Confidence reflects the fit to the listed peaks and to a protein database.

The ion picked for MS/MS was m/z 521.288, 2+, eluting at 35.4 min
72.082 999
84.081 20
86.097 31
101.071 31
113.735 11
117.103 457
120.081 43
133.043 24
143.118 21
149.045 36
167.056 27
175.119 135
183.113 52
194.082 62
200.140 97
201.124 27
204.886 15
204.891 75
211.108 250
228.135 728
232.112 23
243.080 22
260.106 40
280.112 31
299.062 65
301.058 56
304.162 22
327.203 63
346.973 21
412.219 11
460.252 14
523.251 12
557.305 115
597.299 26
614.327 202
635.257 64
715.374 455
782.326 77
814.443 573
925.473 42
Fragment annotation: 72.082: imm V, 101.071: imm Q, 175.119: y1, 183.113: VT-H2O internal, 200.140: a2, 201.124: VT internal, 211.108: b2-NH3, 228.135: b2, 304.162: y2, 327.203: b3, 460.252: y4, 557.305: y5, 597.299: y6-NH3, 614.327: y6, 715.374: y7, 814.443: y8, 925.473: y9-NH3
What it could be:
#1 VQVTGPGVER [99%]
Modified residues: none
Elemental formula: C44H76N14O15
Share of listed intensity explained: 75%
Backbone bonds with an ion: 7 of 9
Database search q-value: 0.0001
Order not fixed by the main ion series: V1-Q2, G7-V8

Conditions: Cleavage enzyme: trypsin. Instrument of acquisition: Q Exactive.